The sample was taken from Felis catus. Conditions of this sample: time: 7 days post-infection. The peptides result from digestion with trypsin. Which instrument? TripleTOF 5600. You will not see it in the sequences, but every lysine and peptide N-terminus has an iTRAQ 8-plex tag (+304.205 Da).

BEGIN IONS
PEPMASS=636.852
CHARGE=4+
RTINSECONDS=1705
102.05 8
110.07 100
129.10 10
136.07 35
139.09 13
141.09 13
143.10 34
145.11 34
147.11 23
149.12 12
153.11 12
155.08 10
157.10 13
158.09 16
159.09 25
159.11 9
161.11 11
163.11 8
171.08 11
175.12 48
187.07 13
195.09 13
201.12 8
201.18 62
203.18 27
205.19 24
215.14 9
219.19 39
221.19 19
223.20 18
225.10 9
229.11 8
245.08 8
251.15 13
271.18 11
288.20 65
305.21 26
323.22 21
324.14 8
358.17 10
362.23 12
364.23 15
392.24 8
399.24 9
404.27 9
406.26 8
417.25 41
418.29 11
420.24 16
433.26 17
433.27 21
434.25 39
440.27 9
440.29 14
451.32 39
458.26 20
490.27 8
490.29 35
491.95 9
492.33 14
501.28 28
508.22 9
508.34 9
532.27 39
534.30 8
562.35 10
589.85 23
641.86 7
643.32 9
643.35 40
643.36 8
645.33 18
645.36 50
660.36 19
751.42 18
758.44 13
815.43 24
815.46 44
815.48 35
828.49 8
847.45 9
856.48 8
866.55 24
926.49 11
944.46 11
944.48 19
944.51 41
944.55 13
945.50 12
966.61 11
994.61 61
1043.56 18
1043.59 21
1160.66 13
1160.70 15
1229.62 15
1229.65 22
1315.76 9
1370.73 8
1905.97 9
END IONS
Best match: EKQPSHGEVEGLLDEIR (confidence 99%)
Elemental formula: C96[13C]14H182N30[15N]2O36
Share of listed intensity explained: 40%
Cleavages seen: 15 of 16
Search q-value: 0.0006
Protein match: Galectin-3-binding protein (LGALS3BP, A0ABI7Y9R3)
Location: 333-349
Organism: Felis catus
Order taken from the database: P4-S5
Peaks accounted for: imm. E (102.05); imm. H (110.07); y1-NH3 (158.09); y1 (175.12); y2-NH3 (271.18); y2 (288.20); a1 (406.26); y3 (417.25); b1 (434.25); b7+++ (458.26); b8+++ (501.28); y4 (532.27); b9+++ (534.30); b5++ (589.85); y5 (645.36); b8++ (751.42); y6 (758.44); y7 (815.46); b2 (866.55); y8-H2O (926.49); y8 (944.51); a3 (966.61); b3 (994.61); y9 (1043.56); b5-H2O (1160.70); y11 (1229.65); b6 (1315.76)